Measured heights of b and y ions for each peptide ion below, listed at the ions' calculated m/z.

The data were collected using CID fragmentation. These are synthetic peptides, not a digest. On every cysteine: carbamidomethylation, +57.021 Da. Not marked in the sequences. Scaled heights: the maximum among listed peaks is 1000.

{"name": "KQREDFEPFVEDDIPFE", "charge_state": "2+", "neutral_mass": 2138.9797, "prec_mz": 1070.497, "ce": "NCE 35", "moz": [392.182,413.262,505.266,542.305,589.285,620.293,638.820,657.331,703.341,735.320,760.854,804.400,818.368,864.362,874.910,923.436,933.442,963.431,996.971,1006.450,1030.495,1177.564,1207.552,1276.632,1336.594,1405.675,1483.663,1520.702,1635.729,1748.813,1883.833], "intensity": [430,10,150,30,30,10,60,280,140,10,80,120,320,40,650,110,850,10,330,50,50,150,260,360,40,200,60,240,410,1000,30], "label": ["y3","b3","y4","b4","b9^2","y5","b10^2","b5","b11^2","y6","b12^2","b6","b13^2","y7","b14^2","b15^2","b7","y8","b16^2","y16^2","b8","b9","y10","b10","y11","b11","y12","b12","b13","b14","y15"]}

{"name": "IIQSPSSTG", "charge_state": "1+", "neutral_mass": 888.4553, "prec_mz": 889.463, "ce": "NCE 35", "moz": [355.234,442.266,448.204,535.236,539.319,626.351,663.294,713.383,776.378,814.430], "intensity": [70,110,1000,710,30,160,430,260,30,690], "label": ["b3","b4","y5","y6","b5","b6","y7","b7","y8","b8"]}

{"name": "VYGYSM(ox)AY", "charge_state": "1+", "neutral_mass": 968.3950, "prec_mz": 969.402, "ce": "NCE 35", "moz": [320.160,400.154,483.224,487.186,570.256,650.249,707.271,717.291,788.328,870.334], "intensity": [20,90,40,250,30,90,360,290,1000,110], "label": ["b3","y3","b4","y4","b5","y5","y6","b6","b7","y7"]}

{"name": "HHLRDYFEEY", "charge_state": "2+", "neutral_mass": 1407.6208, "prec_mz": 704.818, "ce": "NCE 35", "moz": [275.125,311.124,388.209,411.704,440.166,485.238,544.310,549.759,587.235,614.281,636.288,659.337,750.298,822.401,969.469,1021.426,1098.512,1134.510,1227.554,1271.569], "intensity": [110,30,10,20,30,80,30,340,30,1000,390,170,30,70,100,60,110,230,20,60], "label": ["b2","y2","b3","b6^2","y3","b7^2","b4","b8^2","y4","b9^2","y9^2","b5","y5","b6","b7","y7","b8","y8","b9","y9"]}

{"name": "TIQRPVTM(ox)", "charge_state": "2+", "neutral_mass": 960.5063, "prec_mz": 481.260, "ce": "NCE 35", "moz": [166.053,215.139,267.101,298.679,343.198,366.169,374.195,398.737,430.737,463.222,499.299,596.352,619.323,695.420,747.382,796.468], "intensity": [130,260,100,20,70,20,220,70,60,310,130,10,170,100,1000,190], "label": ["y1","b2","y2","b5^2","b3","y3","y6^2","b7^2","y7^2","y4","b4","b5","y5","b6","y6","b7"]}

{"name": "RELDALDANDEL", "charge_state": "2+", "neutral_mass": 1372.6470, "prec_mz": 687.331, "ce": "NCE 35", "moz": [261.145,286.151,376.171,399.235,442.727,490.214,499.749,514.262,557.262,561.251,585.299,621.784,676.278,698.383,789.362,813.410,860.400,884.447,975.427,998.490,1113.517,1242.560], "intensity": [20,20,40,50,20,90,60,90,200,130,130,1000,220,580,70,280,50,240,40,150,150,40], "label": ["y2","b2","y3","b3","b8^2","y4","b9^2","b4","b10^2","y5","b5","b11^2","y6","b6","y7","b7","y8","b8","y9","b9","b10","b11"]}